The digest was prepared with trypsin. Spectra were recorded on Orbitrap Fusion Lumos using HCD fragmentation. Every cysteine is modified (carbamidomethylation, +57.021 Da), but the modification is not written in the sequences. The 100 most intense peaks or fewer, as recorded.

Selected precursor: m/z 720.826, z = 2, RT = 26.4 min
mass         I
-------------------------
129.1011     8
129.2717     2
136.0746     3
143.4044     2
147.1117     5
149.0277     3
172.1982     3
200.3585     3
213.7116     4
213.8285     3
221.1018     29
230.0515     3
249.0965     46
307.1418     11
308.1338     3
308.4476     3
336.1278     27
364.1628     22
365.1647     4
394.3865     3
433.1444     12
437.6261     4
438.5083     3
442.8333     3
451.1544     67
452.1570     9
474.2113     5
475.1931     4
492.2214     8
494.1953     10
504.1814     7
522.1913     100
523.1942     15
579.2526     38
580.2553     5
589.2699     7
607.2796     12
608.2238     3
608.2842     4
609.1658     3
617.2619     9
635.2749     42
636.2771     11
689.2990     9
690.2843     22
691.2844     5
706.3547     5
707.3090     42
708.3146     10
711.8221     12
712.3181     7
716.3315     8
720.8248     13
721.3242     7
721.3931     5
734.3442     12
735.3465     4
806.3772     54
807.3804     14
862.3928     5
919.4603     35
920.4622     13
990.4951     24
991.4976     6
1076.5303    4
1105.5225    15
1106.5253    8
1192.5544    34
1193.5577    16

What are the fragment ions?
147.1117 -> y1; 307.1418 -> y2; 364.1628 -> y3; 492.2214 -> y4; 579.2526 -> y5; 707.3090 -> y6; 806.3772 -> y7; 919.4603 -> y8; 990.4951 -> y9; 1105.5225 -> y10; 1192.5544 -> y11; 249.0965 -> b2; 336.1278 -> b3; 451.1544 -> b4; 522.1913 -> b5; 635.2749 -> b6; 734.3442 -> b7; 862.3928 -> b8; 129.1011 -> y1-H2O; 474.2113 -> y4-H2O; 475.1931 -> y4-NH3; 689.2990 -> y6-H2O; 690.2843 -> y6-NH3; 433.1444 -> b4-H2O; 504.1814 -> b5-H2O; 617.2619 -> b6-H2O; 716.3315 -> b7-H2O; 221.1018 -> a2; 308.1338 -> a3; 494.1953 -> a5; 607.2796 -> a6; 711.8221 -> p-H2O^2; 720.8248 -> p^2; 365.1647 -> y3 isotope; 452.1570 -> b4 isotope; 523.1942 -> b5 isotope; 580.2553 -> y5 isotope; 608.2842 -> a6 isotope; 636.2771 -> b6 isotope; 691.2844 -> y6-NH3 isotope; 708.3146 -> y6 isotope; 712.3181 -> p-H2O^2 isotope; 721.3242 -> p^2 isotope; 735.3465 -> b7 isotope; 807.3804 -> y7 isotope; 920.4622 -> y8 isotope; 991.4976 -> y9 isotope; 1106.5253 -> y10 isotope; 1193.5577 -> y11 isotope

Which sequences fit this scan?
(-17.03)-QHSDALVQSQGCK (0.99)